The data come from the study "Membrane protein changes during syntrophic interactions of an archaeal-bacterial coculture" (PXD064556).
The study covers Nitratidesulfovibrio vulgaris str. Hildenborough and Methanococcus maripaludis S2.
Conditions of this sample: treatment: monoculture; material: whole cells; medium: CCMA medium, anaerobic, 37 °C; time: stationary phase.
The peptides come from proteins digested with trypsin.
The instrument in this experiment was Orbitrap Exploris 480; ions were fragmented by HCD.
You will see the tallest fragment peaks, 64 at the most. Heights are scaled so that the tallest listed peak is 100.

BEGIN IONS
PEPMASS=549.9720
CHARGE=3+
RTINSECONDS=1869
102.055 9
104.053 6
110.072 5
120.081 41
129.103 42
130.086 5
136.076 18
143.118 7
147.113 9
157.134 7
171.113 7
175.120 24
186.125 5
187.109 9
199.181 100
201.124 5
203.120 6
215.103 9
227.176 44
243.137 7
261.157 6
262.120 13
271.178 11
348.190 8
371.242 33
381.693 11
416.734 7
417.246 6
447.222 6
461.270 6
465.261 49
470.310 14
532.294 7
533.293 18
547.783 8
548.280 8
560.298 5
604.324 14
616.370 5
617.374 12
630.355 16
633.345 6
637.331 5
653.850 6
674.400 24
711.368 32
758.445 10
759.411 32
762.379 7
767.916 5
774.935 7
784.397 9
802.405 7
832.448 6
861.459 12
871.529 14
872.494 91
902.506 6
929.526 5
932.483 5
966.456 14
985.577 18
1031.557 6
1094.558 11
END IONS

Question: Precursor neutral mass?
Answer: Mass (neutral) 1646.894 Da, computed as (m/z − 1.00728) × 3.

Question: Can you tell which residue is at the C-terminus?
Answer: Lysine, symbol K.

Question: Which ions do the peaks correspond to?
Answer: 147.11 y_1 +K, 261.16 y_2 +N, 348.19 y_3 +S, 461.27 y_4 +L, 966.46 y_8, 1094.56 y_9 +K, 547.78 y_9++, 604.32 y_10++ +L, 653.85 y_11++ +V, 711.37 y_12++ +D, 767.92 y_13++ +I, 227.18 b_2 +LI, 129.10 y_1-H2O, 130.09 y_1-NH3, 199.18 a_2, 102.06 E immonium, 120.08 F immonium, 548.28 y_9++ isotope

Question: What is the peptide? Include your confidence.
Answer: LIDVLKDNFELSNK
Confidence: firm, 99%